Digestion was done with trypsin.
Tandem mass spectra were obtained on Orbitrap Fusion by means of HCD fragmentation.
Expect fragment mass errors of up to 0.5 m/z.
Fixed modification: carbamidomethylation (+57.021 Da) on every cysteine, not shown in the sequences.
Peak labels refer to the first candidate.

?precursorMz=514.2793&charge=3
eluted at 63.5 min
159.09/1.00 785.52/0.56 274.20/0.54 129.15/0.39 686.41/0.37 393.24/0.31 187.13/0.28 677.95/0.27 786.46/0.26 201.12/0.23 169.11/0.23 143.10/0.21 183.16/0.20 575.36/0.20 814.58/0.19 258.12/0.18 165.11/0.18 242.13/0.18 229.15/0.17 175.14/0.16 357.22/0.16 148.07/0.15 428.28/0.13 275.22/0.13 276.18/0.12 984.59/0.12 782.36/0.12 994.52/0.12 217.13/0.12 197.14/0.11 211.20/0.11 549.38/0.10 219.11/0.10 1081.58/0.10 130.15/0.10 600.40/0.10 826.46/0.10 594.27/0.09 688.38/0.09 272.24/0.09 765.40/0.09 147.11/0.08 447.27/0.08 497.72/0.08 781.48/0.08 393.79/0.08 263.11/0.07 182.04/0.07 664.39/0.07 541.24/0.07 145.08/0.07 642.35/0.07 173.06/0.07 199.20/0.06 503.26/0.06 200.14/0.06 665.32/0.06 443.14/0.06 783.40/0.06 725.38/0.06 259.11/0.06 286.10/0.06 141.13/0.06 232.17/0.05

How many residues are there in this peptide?
Length: 15 residues.

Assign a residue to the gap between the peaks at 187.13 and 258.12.
A difference of 70.99 is observed; it matches alanine (A), residue mass 71.04.

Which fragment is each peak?
175.14 = y1+; 274.20 = y2+; 686.41 = y6+; 814.58 = y7+; 272.24 = y7+++; 984.59 = y9+; 549.38 = y10++; 642.35 = y12++; 677.95 = y13++; 187.13 = b2+; 258.12 = b3+; 428.28 = b9++; 1081.58 = b11+; 541.24 = b11++; 169.11 = b2-H2O+; 159.09 = a2+

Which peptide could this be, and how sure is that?
SVAADLGIKPEADVR - very strong, 99%